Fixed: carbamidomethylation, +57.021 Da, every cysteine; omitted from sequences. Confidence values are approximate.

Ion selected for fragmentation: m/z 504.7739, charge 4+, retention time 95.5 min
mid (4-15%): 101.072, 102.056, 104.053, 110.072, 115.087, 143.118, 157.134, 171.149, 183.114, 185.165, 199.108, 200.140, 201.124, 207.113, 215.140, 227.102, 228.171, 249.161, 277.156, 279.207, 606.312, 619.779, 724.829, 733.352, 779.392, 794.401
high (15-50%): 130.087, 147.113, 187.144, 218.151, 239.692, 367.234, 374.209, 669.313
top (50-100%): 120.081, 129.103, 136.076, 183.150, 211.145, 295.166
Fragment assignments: 101.072 = Q immonium, 102.056 = E immonium, 104.053 = M immonium, 129.103 = y1-H2O, 130.087 = y1-NH3, 147.113 = y1, 200.140 = y2-H2O, 201.124 = y2-NH3, 211.145 = b2-NH3, 218.151 = y2, 228.171 = b2, 619.779 = y10^2, 669.313 = y11^2, 724.829 = y12-NH3^2, 733.352 = y12^2
Suggested sequence: VKPLLQVSRQEEEMMAK 0.90
Monoisotopic mass: 2015.0544 Da; Source protein: Myosin-9 (MYH9, P35579); Residues: 834-850; Stretches of unproven order: V1-K2, P3-L5, S8-M15

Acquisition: Material from Homo sapiens was analysed. Sample details: method: Q Exactive, LC-MS/MS. Enzymatic digestion was performed using trypsin. Precursor fragmentation: HCD.